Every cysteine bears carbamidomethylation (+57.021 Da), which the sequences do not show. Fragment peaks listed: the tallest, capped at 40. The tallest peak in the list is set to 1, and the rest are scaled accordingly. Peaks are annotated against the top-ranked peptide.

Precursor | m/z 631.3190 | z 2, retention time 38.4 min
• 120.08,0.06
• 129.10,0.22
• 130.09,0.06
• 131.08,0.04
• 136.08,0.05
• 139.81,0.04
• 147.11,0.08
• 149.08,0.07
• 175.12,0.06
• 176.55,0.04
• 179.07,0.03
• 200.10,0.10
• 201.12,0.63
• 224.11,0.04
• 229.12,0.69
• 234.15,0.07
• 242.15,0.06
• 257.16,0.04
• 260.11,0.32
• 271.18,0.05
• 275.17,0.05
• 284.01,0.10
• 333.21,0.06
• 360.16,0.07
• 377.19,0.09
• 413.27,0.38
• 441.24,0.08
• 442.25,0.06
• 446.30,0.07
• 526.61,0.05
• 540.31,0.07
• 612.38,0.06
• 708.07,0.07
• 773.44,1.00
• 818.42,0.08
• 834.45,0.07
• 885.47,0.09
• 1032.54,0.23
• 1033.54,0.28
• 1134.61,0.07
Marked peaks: 147.11 is y1, 234.15 is y2, 333.21 is y3, 446.30 is y4, 773.44 is y7, 1033.54 is y9, 229.12 is b2, 360.16 is b3, 129.10 is y1-H2O, 130.09 is y1-NH3, 885.47 is y8-NH3, 201.12 is a2, 441.24 is internal PTEL, 540.31 is internal PTELV
Putative peptide: VEMQ(deam)PTELVSK 75%; VEMQPTELVSK via the M+1 peak 15%
The 1 Da shift has two readings: isotope or deamidation.
Protein: Band 4.1-like protein 2 (EPB41L2, O43491)
Position in protein: 161-171
Taxon: Homo sapiens

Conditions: Sample origin: Homo sapiens. The digest was prepared with trypsin. Fragmentation was carried out by HCD.